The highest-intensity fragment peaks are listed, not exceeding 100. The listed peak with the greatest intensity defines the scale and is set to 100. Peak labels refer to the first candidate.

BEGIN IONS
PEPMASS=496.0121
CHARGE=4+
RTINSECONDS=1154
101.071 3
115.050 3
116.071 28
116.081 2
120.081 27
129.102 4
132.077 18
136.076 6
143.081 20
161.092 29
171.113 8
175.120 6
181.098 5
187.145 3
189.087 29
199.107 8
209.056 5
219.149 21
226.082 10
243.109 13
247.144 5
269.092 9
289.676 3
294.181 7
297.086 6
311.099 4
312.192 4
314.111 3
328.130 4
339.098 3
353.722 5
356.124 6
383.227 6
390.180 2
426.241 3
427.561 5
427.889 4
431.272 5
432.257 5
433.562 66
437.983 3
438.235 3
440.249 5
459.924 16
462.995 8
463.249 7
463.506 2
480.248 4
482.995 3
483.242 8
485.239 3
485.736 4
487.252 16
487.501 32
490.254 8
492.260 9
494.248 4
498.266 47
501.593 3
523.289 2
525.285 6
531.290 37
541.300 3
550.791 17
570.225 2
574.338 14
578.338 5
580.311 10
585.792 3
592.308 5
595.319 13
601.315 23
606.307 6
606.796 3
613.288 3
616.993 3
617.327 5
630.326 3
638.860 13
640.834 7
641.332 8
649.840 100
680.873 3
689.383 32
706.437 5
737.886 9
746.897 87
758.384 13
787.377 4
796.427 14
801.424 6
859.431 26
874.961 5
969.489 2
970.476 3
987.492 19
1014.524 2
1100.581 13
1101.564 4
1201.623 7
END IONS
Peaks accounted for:
imm Q 101.07
imm F 120.08
y1 175.12
b2-NH3 226.08
b2 243.11
y4^2 289.68
y5^2 353.72
y9^3 383.23
b3 390.18
y10^3 426.24
y3 431.27
y11^3 459.92
y12^3 498.27
y13^3 531.29
y9^2 574.34
y4 578.34
y14^3 580.31
y10^2 638.86
y11-NH3^2 680.87
y11^2 689.38
y5 706.44
y12-H2O^2 737.89
y12^2 746.90
y13^2 796.43
Peptide candidates:
  NQFVDTEGRIDKFQKR, probability 99%
Chemical formula: C86H137N27O27
Calculated mass: 1980.0177 Da
Mass error: +0.8 ppm
Share of listed intensity explained: 33%
Bonds covered: 10 of 15
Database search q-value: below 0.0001
Protein match: 50S ribosomal protein L31 (Amuc_1430, B2UKX9)
Position in protein: 79-94
Neutral mass: 1980.019 Da
Order not shown by the fragments: N1-Q2, G8-D11, Q14-K15
Likely co-fragmented peptide: STPTLQTYYREK/3 at m/z 496.26, with b2 189.09, y3 432.26, y4 595.32, y5 758.38, y6 859.43, y7 987.49, y9 1201.62

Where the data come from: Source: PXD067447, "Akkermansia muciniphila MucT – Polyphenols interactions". The sample was sourced from Akkermansia muciniphila ATCC BAA-835. Sample conditions: strain: MucT (ATCC BAA-835); material: cells; medium: basal medium; treatment: vehicle control; time: 12 h. The enzyme used for digestion was trypsin. The peptide ions were fragmented by HCD; the mass spectrometer was Orbitrap Exploris 480.